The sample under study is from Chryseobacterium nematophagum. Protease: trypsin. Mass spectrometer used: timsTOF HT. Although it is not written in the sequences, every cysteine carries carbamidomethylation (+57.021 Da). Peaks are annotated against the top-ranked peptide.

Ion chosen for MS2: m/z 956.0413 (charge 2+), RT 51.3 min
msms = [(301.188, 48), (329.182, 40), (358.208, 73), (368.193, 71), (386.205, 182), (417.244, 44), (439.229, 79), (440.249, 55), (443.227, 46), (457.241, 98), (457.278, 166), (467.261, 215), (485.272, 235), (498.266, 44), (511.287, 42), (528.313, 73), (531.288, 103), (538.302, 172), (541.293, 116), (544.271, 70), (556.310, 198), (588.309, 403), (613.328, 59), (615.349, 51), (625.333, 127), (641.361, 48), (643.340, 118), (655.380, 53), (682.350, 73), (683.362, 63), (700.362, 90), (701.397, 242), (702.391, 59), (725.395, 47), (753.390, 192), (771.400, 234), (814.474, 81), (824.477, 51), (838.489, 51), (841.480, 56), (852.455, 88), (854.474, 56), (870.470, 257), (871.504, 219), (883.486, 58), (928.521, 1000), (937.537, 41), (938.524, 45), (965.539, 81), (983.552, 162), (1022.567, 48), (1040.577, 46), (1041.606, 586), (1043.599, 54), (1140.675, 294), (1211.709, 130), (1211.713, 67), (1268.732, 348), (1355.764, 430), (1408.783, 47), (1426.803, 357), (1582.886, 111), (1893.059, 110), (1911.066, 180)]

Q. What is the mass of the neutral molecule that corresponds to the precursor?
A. Multiplying (m/z − 1.00728) by 2 gives a neutral mass of 1910.068 Da.

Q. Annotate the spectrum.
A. y4 (417.244); y5 +N (531.288); y6 +G (588.309); y7 +L (701.397); y8 +I (814.474); y9 +G (871.504); y10 +G (928.521); y11 +I (1041.606); y12 +V (1140.675); y13 +A (1211.709); y14 +G (1268.732); y15 +S (1355.764); y16 +A (1426.803); y18 +GV (1582.886); y19++ +V (841.480); b4 (329.182); b5 +G (386.205); b6 +V (485.272); b7 +A (556.310); b8 +S (643.340); b9 +G (700.362); b10 +A (771.400); b11 +V (870.470); b12 +I (983.552); b13 +G (1040.577); y9-NH3 (854.474); y16-H2O (1408.783); b5-H2O (368.193); b6-H2O (467.261); b7-H2O (538.302); b8-H2O (625.333); b9-H2O (682.350); b10-H2O (753.390); b11-H2O (852.455); b12-H2O (965.539); b13-H2O (1022.567); a4 (301.188); a5 (358.208); a6 (457.278); a7 (528.313); a8 (615.349); precursor (1911.066)

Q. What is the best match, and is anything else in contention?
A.
  GTAVGVASGAVIGGILGNNVGK (99%)